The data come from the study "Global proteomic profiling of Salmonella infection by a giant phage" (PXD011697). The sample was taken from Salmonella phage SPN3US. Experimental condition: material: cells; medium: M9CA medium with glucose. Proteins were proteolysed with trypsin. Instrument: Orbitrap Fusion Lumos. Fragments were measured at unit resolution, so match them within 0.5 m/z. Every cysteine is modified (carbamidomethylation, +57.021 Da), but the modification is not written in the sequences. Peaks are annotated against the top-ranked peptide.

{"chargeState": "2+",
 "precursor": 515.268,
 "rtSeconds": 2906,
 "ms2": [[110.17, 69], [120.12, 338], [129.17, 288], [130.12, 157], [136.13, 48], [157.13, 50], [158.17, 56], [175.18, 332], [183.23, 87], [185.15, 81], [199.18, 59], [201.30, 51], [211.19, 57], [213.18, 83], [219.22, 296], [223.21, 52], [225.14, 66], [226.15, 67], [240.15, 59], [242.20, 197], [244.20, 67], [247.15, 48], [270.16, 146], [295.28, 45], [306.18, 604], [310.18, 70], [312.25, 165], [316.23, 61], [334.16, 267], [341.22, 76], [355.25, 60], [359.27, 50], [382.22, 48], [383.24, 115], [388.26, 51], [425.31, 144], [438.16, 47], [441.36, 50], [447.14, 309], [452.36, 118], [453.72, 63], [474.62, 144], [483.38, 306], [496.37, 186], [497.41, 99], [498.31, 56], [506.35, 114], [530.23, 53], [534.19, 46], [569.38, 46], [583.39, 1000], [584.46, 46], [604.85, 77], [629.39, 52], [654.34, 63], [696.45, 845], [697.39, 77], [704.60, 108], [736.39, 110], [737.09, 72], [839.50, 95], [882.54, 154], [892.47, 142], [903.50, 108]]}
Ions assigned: y1 +R = 175.18, y2 +H = 312.25, y3 +I = 425.31, y4 +A = 496.37, y5 +S = 583.39, y6 +L = 696.45, y7 +W = 882.54, b2 +M(+15.99)W = 334.16, b3 +L = 447.14, b4 +S = 534.19, y1-H2O = 157.13, y1-NH3 = 158.17, y2-NH3 = 295.28, b2-H2O = 316.23, a1 = 120.12, a2 = 306.18, precursor-H2O 2+ = 506.35, Imm-H = 110.17, y5 isotope = 584.46, y6 isotope = 697.39
First choice: M(+15.99)WLSAIHR
Probability: 99%
Calculated monoisotopic mass: 1028.5226 Da
Cleavages seen: 7 of 7
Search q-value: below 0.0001
Source protein: Uncharacterized protein (SPN3US_0110, G5DEK3)
Precursor neutral mass: 1028.521 Da
Order taken from the database: none